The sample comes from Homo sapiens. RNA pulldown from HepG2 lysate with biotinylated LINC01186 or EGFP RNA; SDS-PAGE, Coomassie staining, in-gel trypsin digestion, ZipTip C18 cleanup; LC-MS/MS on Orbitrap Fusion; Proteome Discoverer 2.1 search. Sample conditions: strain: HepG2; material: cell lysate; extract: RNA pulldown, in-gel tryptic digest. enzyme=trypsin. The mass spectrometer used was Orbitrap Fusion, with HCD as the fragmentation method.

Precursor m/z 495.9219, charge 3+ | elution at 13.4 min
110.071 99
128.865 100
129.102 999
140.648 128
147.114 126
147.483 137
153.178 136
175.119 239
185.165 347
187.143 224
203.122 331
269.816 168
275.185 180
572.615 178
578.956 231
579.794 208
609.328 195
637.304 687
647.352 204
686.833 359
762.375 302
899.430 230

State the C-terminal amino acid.
Arginine (R)

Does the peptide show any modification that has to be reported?
No modification to report.

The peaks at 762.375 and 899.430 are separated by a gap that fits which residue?
The gap comes to 137.055. The residue that fits is histidine (H), residue mass 137.059.

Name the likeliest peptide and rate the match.
IVDKMHDSNTGIR (confidence 99%)

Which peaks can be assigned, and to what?
110.071  imm. H
175.119  y(1)+
185.165  a(2)+
579.794  y(10)++
637.304  y(11)++
647.352  y(6)+
686.833  y(12)++
762.375  y(7)+
899.430  y(8)+

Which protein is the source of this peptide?
Pleckstrin-2 (PLEK2, Q9NYT0), residues 132 to 144.

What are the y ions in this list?
y1, y6, y7, y8, y10, y11 and y12.

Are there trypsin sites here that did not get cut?
Missed after K4; count 1.

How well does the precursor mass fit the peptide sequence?
Against the calculated m/z of 495.9208, the error is +2.2 ppm.